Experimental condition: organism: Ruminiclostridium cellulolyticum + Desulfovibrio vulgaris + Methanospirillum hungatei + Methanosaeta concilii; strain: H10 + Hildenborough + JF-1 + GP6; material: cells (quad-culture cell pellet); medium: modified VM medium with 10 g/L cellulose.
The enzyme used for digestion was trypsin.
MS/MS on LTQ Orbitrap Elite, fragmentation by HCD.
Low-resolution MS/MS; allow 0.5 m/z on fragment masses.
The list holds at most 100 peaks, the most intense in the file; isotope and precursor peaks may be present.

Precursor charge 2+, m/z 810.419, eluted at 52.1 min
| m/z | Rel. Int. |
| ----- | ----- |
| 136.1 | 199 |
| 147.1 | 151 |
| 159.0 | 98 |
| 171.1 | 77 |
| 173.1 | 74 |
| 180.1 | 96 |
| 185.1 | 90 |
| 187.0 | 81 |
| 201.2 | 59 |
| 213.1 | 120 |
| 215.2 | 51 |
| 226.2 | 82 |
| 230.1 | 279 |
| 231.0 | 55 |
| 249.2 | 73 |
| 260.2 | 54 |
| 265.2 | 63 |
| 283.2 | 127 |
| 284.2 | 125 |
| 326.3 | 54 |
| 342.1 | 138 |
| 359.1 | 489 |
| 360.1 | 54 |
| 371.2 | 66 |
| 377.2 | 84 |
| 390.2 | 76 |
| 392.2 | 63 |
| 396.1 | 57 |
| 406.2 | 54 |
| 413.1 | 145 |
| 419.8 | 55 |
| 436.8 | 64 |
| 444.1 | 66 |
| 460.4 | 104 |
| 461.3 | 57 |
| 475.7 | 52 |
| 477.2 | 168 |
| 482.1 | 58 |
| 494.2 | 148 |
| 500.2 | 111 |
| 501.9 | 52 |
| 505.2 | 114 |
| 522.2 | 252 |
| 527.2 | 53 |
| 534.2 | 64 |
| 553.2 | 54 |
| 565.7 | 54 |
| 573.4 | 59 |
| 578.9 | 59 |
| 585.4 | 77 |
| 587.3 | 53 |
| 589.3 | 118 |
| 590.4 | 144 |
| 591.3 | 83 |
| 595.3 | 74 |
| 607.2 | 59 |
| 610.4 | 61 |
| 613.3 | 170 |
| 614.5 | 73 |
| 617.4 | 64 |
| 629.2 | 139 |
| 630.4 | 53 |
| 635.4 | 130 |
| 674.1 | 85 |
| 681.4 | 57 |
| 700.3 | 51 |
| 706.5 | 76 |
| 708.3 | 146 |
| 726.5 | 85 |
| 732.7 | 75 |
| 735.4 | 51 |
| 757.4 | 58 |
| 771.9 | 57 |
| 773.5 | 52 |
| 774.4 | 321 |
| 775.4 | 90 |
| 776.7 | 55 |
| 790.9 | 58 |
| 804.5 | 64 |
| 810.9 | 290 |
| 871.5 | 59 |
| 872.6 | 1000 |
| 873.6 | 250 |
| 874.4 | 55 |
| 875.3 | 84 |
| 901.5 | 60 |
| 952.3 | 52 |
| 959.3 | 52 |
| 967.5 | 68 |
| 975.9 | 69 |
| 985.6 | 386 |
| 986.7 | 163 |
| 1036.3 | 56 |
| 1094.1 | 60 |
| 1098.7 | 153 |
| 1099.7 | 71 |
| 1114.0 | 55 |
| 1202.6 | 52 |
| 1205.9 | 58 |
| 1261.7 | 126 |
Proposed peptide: DNEYIIPWESIIK
Assignment confidence: 99%
Modified residues: none | Theoretical neutral mass: 1618.8243 Da | Matched intensity: 45% | Protein: Sporulation protein, YlmC/YmxH family (Ccel_2060, B8I3X3) | Taxon: Ruminiclostridium cellulolyticum | Precursor neutral mass: 1618.823 Da | Residues the ladder does not order: D1-N2, P7-W8, S10-I11
Fragment matches: 136.1 -> immonium Y, 147.1 -> y1, 213.1 -> b2-NH3, 230.1 -> b2, 260.2 -> y2, 342.1 -> b3-NH3, 359.1 -> b3, 360.1 -> b3 iso1, 436.8 -> y7++, 460.4 -> y4, 494.2 -> a4, 505.2 -> b4-NH3, 522.2 -> b4, 589.3 -> y5, 607.2 -> a5, 617.4 -> b5-H2O, 635.4 -> b5, 757.4 -> y6-H2O, 872.6 -> y7, 873.6 -> y7 iso1, 967.5 -> y8-H2O, 985.6 -> y8, 986.7 -> y8 iso1, 1098.7 -> y9, 1099.7 -> y9 iso1, 1261.7 -> y10